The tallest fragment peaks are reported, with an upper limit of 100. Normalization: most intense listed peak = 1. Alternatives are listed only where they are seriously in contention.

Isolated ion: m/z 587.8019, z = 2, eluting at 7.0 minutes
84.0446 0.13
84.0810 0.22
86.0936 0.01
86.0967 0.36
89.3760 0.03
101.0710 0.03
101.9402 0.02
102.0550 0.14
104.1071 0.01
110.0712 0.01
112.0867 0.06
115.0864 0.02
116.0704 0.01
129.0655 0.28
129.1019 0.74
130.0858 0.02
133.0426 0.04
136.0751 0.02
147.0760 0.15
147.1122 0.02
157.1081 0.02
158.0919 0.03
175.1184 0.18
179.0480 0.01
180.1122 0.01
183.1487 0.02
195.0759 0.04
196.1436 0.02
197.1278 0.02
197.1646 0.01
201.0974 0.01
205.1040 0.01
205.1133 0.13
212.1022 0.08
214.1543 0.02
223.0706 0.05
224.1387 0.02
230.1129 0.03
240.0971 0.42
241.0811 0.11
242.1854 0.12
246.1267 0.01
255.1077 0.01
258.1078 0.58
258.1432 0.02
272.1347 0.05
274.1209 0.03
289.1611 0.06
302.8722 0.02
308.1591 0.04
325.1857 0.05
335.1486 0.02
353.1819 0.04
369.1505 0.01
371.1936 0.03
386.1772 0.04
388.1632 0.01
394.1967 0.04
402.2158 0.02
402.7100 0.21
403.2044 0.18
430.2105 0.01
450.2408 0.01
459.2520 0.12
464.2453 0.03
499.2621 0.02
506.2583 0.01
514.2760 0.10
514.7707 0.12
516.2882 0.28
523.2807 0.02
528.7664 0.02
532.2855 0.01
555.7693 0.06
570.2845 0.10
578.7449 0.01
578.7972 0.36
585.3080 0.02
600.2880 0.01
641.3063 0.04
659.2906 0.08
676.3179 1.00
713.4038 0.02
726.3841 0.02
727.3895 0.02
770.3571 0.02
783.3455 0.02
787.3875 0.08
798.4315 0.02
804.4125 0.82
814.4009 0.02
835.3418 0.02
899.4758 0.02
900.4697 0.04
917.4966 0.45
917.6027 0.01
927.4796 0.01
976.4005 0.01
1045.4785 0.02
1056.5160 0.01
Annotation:
y1	175.1184
y2	289.1611
y3	403.2044
y4	516.2882
y5	676.3179
y6	804.4125
y6^2	402.7100
y7	917.4966
y7^2	459.2520
y8^2	523.2807
b2	258.1078
b3	371.1936
y1-H2O	157.1081
y1-NH3	158.0919
y2-NH3	272.1347
y3-NH3	386.1772
y4-NH3	499.2621
y5-NH3	659.2906
y6-NH3	787.3875
y6-NH3^2	394.1967
y7-NH3	900.4697
y8-NH3^2	514.7707
b2-H2O	240.0971
b2-NH3	241.0811
b3-H2O	353.1819
b5-H2O	641.3063
a1	102.0550
a2	230.1129
p-H2O^2	578.7972
int. IK	242.1854
int. C(+57.02)L-CO	246.1267
int. C(+57.02)L	274.1209
int. C(+57.02)LN	388.1632
int. IKC(+57.02)	402.2158
immonium E-H2O	84.0446
immonium K-NH3	84.0810
immonium L/I	86.0967
immonium Q	101.0710
immonium R-NH3	112.0867
immonium C(cam)	133.0426
Suggested sequence: EQIKC(+57.02)LNNR, almost certain, 99%
Molecular formula: C47H83N17O16S; Calculated mass: 1173.5924 Da; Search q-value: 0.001; Observed mass: 1173.589 Da; Order not shown by the fragments: none

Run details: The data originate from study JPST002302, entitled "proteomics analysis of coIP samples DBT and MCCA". Sampled organism(s): Mus musculus. Recorded for this sample: treatment: anti-MCCA antibody pull-down. Enzyme: trypsin. Instrument: Q Exactive (fragmentation by HCD).